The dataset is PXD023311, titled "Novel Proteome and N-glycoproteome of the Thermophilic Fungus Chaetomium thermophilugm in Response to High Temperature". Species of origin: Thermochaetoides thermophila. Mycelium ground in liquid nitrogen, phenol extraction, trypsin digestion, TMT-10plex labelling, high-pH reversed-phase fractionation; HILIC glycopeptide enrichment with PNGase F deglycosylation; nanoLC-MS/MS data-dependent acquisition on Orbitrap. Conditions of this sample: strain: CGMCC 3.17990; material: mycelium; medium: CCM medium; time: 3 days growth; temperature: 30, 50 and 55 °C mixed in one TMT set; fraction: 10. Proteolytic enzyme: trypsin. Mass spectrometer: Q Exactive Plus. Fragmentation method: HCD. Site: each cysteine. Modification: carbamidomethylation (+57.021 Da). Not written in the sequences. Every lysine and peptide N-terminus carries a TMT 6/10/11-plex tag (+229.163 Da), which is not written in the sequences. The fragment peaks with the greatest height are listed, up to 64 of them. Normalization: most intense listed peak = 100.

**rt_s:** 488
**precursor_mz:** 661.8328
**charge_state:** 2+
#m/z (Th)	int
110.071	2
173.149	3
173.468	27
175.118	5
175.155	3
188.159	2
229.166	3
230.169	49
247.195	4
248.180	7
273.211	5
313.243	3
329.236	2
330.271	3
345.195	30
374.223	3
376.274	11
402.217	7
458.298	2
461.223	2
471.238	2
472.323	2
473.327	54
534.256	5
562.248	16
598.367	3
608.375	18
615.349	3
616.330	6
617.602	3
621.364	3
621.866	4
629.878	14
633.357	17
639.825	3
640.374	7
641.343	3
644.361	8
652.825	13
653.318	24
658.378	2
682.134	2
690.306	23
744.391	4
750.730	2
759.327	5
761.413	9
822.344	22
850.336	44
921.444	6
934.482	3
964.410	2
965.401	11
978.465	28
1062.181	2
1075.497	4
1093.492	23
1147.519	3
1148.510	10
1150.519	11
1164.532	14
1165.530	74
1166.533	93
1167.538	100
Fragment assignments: tag ion at 230.17; b_1+ at 345.20; a_2+ at 374.22; y_1+ at 376.27; b_2+ at 402.22; y_5++ at 461.22; y_2+ at 473.33; a_3+ at 534.26; b_3+ at 562.25; y_3-H2O+ at 615.35; y_3-NH3+ at 616.33; y_3+ at 633.36; prec-H2O++ at 652.83; prec-NH3++ at 653.32; b_4+ at 690.31; y_4-NH3+ at 744.39; y_4+ at 761.41; a_5+ at 822.34; b_5+ at 850.34; y_5+ at 921.44; y_6+ at 978.47
Assignment: DGCQCPK 99%
PTMs: only the fixed ones
Molecular formula: C48[13C]8H93N13[15N]2O17S2
Bonds covered: 6 of 6
From protein: Gamma-butyrobetaine hydroxylase-like protein (CTHT_0019990, G0S378)
Species: Chaetomium thermophilum
Residues the ladder does not order: none